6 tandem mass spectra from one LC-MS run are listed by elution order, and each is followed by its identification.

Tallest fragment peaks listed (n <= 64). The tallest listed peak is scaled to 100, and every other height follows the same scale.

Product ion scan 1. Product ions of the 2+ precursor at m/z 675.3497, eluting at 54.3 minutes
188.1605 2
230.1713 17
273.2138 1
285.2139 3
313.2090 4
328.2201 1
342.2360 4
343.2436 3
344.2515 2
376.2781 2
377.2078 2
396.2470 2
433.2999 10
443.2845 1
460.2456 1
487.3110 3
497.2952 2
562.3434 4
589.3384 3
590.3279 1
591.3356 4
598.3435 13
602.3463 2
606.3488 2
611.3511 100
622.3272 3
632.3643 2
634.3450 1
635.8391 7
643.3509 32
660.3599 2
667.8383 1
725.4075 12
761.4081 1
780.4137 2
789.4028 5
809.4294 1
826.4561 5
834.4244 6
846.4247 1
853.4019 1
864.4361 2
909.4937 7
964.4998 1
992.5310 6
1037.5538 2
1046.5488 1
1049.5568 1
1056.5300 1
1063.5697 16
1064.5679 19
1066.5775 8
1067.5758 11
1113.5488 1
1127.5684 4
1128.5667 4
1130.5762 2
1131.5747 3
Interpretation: [+229.1629]-M[+15.9949]M[+15.9949]TYEGK[+229.1629], probability 90%
Mods: a TMT 6/10/11-plex tag on the N-terminus, oxidation on M1, oxidation on M2 and a TMT 6/10/11-plex tag on K7
Calculated monoisotopic mass: 1348.6773 Da
Protein match: 6,7-dimethyl-8-ribityllumazine synthase (ribH, B8FXB6)
Residues the ladder does not order: none
Peak assignments: y1 at 376.28, y2 at 433.30, y3 at 562.34, y4 at 725.41, y5 at 826.46, b1 at 377.21, y5-NH3 at 809.43, y6-CH4SO at 909.49, b2-CH4SO at 460.25, b5-CH4SO at 853.40, parent-CH4SO 2+ at 643.35, cleaved tag at 230.17

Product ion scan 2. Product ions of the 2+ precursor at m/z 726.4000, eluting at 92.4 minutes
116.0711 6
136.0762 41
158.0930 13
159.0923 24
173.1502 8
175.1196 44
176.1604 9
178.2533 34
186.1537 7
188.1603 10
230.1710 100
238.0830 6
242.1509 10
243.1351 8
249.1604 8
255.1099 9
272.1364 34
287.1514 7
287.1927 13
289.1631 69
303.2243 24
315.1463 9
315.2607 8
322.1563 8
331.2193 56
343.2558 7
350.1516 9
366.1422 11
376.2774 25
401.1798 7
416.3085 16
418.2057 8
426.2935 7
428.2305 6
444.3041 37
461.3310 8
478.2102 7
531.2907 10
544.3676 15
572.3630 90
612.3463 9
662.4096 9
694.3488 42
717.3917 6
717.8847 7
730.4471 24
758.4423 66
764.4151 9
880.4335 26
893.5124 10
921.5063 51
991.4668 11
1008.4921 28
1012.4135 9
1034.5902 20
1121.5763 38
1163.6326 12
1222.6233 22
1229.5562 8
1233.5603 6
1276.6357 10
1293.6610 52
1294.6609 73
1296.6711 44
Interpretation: [+229.1629]-TIQWYLENR, probability 99%
Mods: a TMT 6/10/11-plex tag on the N-terminus
Calculated monoisotopic mass: 1450.7772 Da
Protein match: dTDP-glucose 4,6-dehydratase (Dhaf_4468, B8FVR9)
Residues the ladder does not order: none
Peak assignments: y1 at 175.12, y2 at 289.16, y3 at 418.21, y4 at 531.29, y5 at 694.35, y6 at 880.43, y7 at 1008.49, y8 at 1121.58, b1 at 331.22, b2 at 444.30, b3 at 572.36, b4 at 758.44, b5 at 921.51, b6 at 1034.59, b7 at 1163.63, y1-NH3 at 158.09, y2-NH3 at 272.14, y3-NH3 at 401.18, y7-NH3 at 991.47, b2-H2O at 426.29, a1 at 303.22, a2 at 416.31, a3 at 544.37, a4 at 730.45, a5 at 893.51, parent-H2O 2+ at 717.39, parent-NH3 2+ at 717.88, int IQ at 242.15, int LE at 243.14, int QW-CO at 287.15, int QW at 315.15, int WY-CO at 322.16, int WY at 350.15, int IQW at 428.23, int QWY at 478.21, Y immonium at 136.08, W immonium at 159.09, cleaved tag at 230.17

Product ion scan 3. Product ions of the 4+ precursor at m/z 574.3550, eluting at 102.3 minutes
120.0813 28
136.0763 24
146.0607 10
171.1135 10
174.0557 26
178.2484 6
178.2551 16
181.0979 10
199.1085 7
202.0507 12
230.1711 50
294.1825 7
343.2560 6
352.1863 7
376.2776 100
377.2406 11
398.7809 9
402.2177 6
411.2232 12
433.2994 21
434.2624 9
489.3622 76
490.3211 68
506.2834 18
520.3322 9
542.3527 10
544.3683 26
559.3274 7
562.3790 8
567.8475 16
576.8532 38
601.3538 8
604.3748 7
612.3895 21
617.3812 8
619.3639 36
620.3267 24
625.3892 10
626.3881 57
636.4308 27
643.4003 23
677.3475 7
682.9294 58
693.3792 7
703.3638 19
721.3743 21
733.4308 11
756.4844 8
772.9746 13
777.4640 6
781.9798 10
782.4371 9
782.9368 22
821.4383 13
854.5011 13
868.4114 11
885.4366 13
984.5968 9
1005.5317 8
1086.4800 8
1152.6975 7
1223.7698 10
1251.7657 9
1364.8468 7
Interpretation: [+229.1629]-GIDRPAIVTVLPTLEGGK[+229.1629], probability 90%
Mods: a TMT 6/10/11-plex tag on the N-terminus and a TMT 6/10/11-plex tag on K18
Calculated monoisotopic mass: 2293.3775 Da
Protein match: Phosphate acyltransferase (plsX, B8FRS7)
Residues the ladder does not order: G1-T9, P12-T13
Peak assignments: y1 at 376.28, y2 at 433.30, y3 at 490.32, y4 at 619.36, b9 at 1152.70, b9 2+ at 576.85, b10 at 1251.77, b10 2+ at 626.39, b11 at 1364.85, b11 2+ at 682.93, b13 2+ at 781.98, y4-H2O at 601.35, b9-H2O 2+ at 567.85, b10-H2O 2+ at 617.38, b13-H2O 2+ at 772.97, a10 at 1223.77, cleaved tag at 230.17

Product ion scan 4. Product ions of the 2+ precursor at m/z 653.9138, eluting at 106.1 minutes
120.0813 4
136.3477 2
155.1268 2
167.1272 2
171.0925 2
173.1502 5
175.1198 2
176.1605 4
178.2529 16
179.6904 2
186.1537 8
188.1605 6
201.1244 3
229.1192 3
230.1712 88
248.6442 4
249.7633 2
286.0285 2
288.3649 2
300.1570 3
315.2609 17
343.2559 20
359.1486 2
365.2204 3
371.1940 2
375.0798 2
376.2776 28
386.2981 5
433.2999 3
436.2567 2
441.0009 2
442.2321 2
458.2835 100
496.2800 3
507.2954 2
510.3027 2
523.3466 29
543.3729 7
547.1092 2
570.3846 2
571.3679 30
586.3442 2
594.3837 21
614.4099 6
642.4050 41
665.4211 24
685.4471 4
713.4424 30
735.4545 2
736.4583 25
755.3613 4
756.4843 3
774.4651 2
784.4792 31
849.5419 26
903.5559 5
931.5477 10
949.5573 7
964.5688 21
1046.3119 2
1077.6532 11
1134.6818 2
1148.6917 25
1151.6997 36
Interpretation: [+229.1629]-LDLAAAFK[+229.1629], probability 99%
Mods: a TMT 6/10/11-plex tag on the N-terminus and a TMT 6/10/11-plex tag on K8
Calculated monoisotopic mass: 1305.8062 Da
Protein match: Transcriptional regulator, CdaR (Dhaf_2347, B8FTE4)
Residues the ladder does not order: none
Peak assignments: y1 at 376.28, y2 at 523.35, y3 at 594.38, y4 at 665.42, y5 at 736.46, y6 at 849.54, y7 at 964.57, b1 at 343.26, b2 at 458.28, b3 at 571.37, b4 at 642.41, b5 at 713.44, b6 at 784.48, b7 at 931.55, a1 at 315.26, a3 at 543.37, a4 at 614.41, a5 at 685.45, a6 at 756.48, a7 at 903.56, int DL-CO at 201.12, int DL at 229.12, int DLA at 300.16, int DLAA at 371.19, F immonium at 120.08, cleaved tag at 230.17

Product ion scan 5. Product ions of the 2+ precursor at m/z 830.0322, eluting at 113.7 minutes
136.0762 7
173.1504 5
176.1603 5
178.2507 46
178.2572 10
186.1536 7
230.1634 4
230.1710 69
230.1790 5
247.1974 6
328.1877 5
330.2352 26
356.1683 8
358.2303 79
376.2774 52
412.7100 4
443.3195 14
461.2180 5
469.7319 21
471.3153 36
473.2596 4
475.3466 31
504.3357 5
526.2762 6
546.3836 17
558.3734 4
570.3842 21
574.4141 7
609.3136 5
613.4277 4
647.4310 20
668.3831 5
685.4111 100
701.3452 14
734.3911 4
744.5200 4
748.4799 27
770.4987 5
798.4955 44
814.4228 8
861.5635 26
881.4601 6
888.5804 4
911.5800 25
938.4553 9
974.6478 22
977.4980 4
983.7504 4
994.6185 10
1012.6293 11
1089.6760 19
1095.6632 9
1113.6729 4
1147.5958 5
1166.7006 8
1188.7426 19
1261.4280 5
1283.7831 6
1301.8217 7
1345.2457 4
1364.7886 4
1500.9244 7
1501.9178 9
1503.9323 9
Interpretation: [+229.1629]-QIVDILTTAVK[+229.1629], probability 99%
Mods: a TMT 6/10/11-plex tag on the N-terminus and a TMT 6/10/11-plex tag on K11
Calculated monoisotopic mass: 1658.0384 Da
Protein match: ATP-dependent endonuclease of the OLD family-like protein (Dhaf_4449, B8FVQ2)
Residues the ladder does not order: none
Peak assignments: y1 at 376.28, y2 at 475.35, y3 at 546.38, y4 at 647.43, y5 at 748.48, y6 at 861.56, y7 at 974.65, y8 at 1089.68, y9 at 1188.74, y10 at 1301.82, b1 at 358.23, b2 at 471.32, b3 at 570.38, b4 at 685.41, b5 at 798.50, b6 at 911.58, b7 at 1012.63, b8 at 1113.67, b10 at 1283.78, b4-NH3 at 668.38, b7-H2O at 994.62, b8-H2O at 1095.66, b9-H2O at 1166.70, a1 at 330.24, a2 at 443.32, a5 at 770.50, int IVD at 328.19, cleaved tag at 230.17

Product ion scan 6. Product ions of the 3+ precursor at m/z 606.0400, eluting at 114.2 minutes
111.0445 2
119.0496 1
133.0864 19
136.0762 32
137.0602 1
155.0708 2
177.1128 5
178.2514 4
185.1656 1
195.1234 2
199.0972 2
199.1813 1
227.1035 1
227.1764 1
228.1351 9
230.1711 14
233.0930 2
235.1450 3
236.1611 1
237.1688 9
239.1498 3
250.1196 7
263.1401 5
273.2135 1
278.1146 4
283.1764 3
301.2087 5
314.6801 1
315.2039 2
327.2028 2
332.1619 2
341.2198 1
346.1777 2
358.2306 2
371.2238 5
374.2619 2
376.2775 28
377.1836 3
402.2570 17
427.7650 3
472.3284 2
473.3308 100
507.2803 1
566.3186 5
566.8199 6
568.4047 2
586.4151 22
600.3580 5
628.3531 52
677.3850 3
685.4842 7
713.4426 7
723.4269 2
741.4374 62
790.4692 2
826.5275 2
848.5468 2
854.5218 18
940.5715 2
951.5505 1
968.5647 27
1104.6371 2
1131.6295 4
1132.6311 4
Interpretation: [+229.1629]-ATPELLNYVLPK[+229.1629], probability 99%
Mods: a TMT 6/10/11-plex tag on the N-terminus and a TMT 6/10/11-plex tag on K12
Calculated monoisotopic mass: 1815.0912 Da
Protein match: Riboflavin synthase (Dhaf_2809, B8FXB4)
Residues the ladder does not order: P3-E4
Peak assignments: y1 at 376.28, y2 at 473.33, y2 2+ at 237.17, y3 at 586.42, y4 at 685.48, y5 at 848.55, b1 at 301.21, b2 at 402.26, b4 at 628.35, b5 at 741.44, b6 at 854.52, b7 at 968.56, b8 at 1131.63, y3-H2O at 568.40, b5-H2O at 723.43, a1 at 273.21, a2 at 374.26, a4 at 600.36, a5 at 713.44, a6 at 826.53, a7 at 940.57, int LL-CO at 199.18, int PE at 227.10, int LL at 227.18, int LN at 228.14, int YV-CO at 235.15, int NY-CO at 250.12, int YV at 263.14, int NY at 278.11, int LLN at 341.22, int NYV at 377.18, Y immonium at 136.08, cleaved tag at 230.17, b8 13C at 1132.63

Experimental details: The sample comes from Desulfitobacterium hafniense DCB-2. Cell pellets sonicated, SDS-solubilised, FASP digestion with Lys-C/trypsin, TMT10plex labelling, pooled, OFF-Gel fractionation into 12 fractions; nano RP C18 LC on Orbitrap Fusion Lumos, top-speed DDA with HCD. Recorded for this sample: strain: DCB-2; material: cells; extract: OFF-Gel peptide fraction; fraction: 06. Protein cleavage by trypsin. Setup: Orbitrap Fusion Lumos, HCD.